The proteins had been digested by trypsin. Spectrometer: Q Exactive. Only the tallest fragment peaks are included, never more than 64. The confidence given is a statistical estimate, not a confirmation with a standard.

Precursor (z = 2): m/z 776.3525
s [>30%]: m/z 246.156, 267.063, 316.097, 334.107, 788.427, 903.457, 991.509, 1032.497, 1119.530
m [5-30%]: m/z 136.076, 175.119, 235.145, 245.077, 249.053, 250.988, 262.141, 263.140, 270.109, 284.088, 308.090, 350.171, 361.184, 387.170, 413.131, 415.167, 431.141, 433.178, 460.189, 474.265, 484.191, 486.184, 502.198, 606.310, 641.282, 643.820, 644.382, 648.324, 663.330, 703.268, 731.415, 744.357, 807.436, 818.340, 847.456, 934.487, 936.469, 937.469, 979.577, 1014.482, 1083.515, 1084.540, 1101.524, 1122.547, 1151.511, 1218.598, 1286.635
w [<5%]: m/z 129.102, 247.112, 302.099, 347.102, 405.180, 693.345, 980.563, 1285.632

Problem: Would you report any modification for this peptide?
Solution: Yes - oxidation on M3.

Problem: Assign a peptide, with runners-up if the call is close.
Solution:
1. EGM[Oxidation]VSEDGSGLLDAR 0.99

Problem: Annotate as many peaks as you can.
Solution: 175.12 (y1) | 246.16 (y2) | 361.18 (y3) | 474.27 (y4) | 788.43 (y8) | 903.46 (y9) | 1032.50 (y10) | 1119.53 (y11) | 1218.60 (y12) | 334.11 (b3) | 433.18 (b4) | 1014.48 (y10-H2O) | 1101.52 (y11-H2O) | 270.11 (b3-CH4SO) | 316.10 (b3-H2O) | 415.17 (b4-H2O) | 502.20 (b5-H2O) | 405.18 (a4) | 744.36 (prec-CH4SO^2+) | 245.08 (int ED) | 247.11 (int M[Oxidation]V) | 284.09 (int EDG-H2O) | 302.10 (int EDG)